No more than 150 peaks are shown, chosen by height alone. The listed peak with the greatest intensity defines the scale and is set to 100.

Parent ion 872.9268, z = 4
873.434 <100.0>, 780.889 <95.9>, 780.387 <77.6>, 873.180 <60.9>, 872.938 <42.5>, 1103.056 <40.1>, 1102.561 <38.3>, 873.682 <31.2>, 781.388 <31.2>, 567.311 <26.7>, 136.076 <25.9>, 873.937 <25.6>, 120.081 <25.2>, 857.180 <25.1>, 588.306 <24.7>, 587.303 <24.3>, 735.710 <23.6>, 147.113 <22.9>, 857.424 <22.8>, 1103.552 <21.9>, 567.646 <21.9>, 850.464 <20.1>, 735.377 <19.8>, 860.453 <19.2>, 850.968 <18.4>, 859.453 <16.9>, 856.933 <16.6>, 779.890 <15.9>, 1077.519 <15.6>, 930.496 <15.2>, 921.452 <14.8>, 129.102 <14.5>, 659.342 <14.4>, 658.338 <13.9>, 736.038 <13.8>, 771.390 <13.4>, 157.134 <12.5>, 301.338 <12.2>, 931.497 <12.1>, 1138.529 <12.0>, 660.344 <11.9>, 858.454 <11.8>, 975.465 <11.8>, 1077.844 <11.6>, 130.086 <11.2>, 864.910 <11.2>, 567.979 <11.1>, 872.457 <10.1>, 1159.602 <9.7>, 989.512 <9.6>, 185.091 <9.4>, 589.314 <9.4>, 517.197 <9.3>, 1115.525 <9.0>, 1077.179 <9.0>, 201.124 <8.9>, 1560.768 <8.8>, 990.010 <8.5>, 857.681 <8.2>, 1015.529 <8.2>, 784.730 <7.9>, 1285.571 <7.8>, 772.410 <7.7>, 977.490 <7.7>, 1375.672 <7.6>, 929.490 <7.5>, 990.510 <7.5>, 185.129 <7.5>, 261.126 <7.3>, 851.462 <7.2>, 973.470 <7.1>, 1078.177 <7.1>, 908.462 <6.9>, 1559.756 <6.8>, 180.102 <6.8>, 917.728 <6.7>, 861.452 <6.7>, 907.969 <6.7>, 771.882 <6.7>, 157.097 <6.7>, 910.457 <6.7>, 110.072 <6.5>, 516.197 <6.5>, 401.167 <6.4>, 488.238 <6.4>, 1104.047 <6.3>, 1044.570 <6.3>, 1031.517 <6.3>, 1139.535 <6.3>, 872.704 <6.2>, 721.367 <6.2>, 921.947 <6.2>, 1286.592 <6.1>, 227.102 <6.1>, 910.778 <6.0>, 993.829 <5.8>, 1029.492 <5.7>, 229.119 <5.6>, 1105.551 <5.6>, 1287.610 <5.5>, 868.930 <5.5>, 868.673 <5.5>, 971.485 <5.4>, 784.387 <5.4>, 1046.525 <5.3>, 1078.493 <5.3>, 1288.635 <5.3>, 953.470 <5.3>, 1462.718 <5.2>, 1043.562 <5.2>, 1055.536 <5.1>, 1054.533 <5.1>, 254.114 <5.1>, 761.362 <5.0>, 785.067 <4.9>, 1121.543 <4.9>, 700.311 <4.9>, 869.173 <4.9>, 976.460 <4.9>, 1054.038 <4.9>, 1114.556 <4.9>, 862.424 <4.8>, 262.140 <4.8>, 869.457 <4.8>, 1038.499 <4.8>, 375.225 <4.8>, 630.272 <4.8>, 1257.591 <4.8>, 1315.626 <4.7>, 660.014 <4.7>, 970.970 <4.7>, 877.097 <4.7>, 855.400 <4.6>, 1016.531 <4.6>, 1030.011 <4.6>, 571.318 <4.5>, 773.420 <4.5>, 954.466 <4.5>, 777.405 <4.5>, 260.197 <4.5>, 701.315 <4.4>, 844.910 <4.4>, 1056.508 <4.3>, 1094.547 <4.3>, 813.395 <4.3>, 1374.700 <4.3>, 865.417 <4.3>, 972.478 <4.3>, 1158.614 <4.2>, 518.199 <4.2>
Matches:
1. IM(ox)YSHLVDYFPEYDGPQRDAQAAREFILK	good
Calculated mass: 3487.6871 Da | Error: -2.6 ppm | Explained intensity: 34% | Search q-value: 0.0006 | Source protein: Guanine nucleotide-binding protein G(q) subunit alpha (Gnaq, P21279) | Location: 283-311 | Taxon: Mus musculus | Measured neutral mass: 3487.678 Da | Residues the ladder does not order: I1-M2, Y3-L6, G15-I27
Peak annotations: 1103.056 (y19(2+)+i) | 1102.561 (y19(2+)) | 567.311 (y15(3+)) | 136.076 (imm. Y) | 120.081 (imm. F) | 857.180 (prec-CH4SO(4+)+i) | 735.710 (y19(3+)+i) | 147.113 (y1) | 857.424 (prec-CH4SO(4+)+2i) | 1103.552 (y19(2+)+2i) | 567.646 (y15(3+)+i) | 850.464 (y15(2+)) | 735.377 (y19(3+)) | 850.968 (y15(2+)+i) | 856.933 (prec-CH4SO(4+)) | 1077.519 (b27(3+)+i) | 129.102 (y1-H2O) | 736.038 (y19(3+)+2i) | 1138.529 (b9) | 975.465 (b8) | 130.086 (y1-NH3) | 567.979 (y15(3+)+2i) | 989.512 (y17(2+)) | 1077.179 (b27(3+)) | 990.010 (y17(2+)+i) | 857.681 (prec-CH4SO(4+)+3i) | 1285.571 (b10) | 990.510 (y17(2+)+2i) | 261.126 (b2) | 851.462 (y15(2+)+2i) | 907.969 (y16(2+)) | 110.072 (imm. H) | 488.238 (b8(2+)) | 1104.047 (y19(2+)+3i) | 1139.535 (b9+i) | 868.930 (prec-NH3(4+)+i) | 868.673 (prec-NH3(4+)) | 784.387 (y20(3+)) | 1054.533 (y18(2+)+i) | 761.362 (b6) | 869.173 (prec-NH3(4+)+2i) | 976.460 (b8+i) | 1054.038 (y18(2+)) | 630.272 (b5-H2O) | 660.014 (y17(3+)) | 877.097 (y22(3+)) | 260.197 (y2)
Probably mixed in: ALPSSEDLASLAPDLDK [z=2] - 185.129 (b2) | 262.140 (y2) | 375.225 (y3) | 587.303 (y5) | 658.338 (y6) | 700.311 (b7) | 858.454 (y8) | 929.490 (y9)

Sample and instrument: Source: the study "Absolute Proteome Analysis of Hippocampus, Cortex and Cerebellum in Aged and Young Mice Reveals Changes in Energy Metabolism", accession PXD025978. The sample material stems from Mus musculus. Sample details: strain: C57BL/10J; extract: SDS lysate, MED FASP LysC and trypsin digest. Proteins were digested with trypsin. The instrument was Q Exactive HF, and the fragmentation method was HCD.